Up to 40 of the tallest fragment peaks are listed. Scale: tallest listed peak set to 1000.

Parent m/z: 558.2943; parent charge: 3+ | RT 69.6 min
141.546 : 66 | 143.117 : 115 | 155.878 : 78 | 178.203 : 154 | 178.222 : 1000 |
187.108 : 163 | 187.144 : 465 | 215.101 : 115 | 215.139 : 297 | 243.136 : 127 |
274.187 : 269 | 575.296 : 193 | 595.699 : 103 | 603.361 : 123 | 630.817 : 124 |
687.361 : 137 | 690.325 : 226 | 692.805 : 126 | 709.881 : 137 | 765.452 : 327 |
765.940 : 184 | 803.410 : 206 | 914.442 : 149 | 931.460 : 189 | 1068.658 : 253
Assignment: LEGLSK[GG]QLDWDVR (prob. 0.99)
Backbone bonds with an ion: 8 of 12 | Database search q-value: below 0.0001 | From protein: Ceramide synthase 6 (CERS6, Q6ZMG9) | Observed mass: 1671.861 Da | Order not fixed by the main ion series: L1-E2, S5-K6, W10-D11, V12-R13
Annotation:
141.546 : 66 unknown | 143.117 : 115 unknown | 155.878 : 78 unknown | 178.203 : 154 unknown | 178.222 : 1000 unknown |
187.108 : 163 unknown | 187.144 : 465 unknown | 215.101 : 115 unknown | 215.139 : 297 a2 | 243.136 : 127 b2 |
274.187 : 269 y2 | 575.296 : 193 y4 | 595.699 : 103 unknown | 603.361 : 123 unknown | 630.817 : 124 y9^2+ |
687.361 : 137 y10^2+ | 690.325 : 226 y5 | 692.805 : 126 unknown | 709.881 : 137 unknown | 765.452 : 327 unknown |
765.940 : 184 unknown | 803.410 : 206 y6 | 914.442 : 149 y7-17 | 931.460 : 189 y7 | 1068.658 : 253 unknown

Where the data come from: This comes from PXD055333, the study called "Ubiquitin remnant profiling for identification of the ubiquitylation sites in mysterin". The sample material stems from Homo sapiens. Conditions of this sample: strain: HEK293T; material: cells; extract: K-ε-GG ubiquitin remnant peptide enrichment. enzyme=trypsin. Run on Orbitrap Fusion Lumos, fragmented with HCD.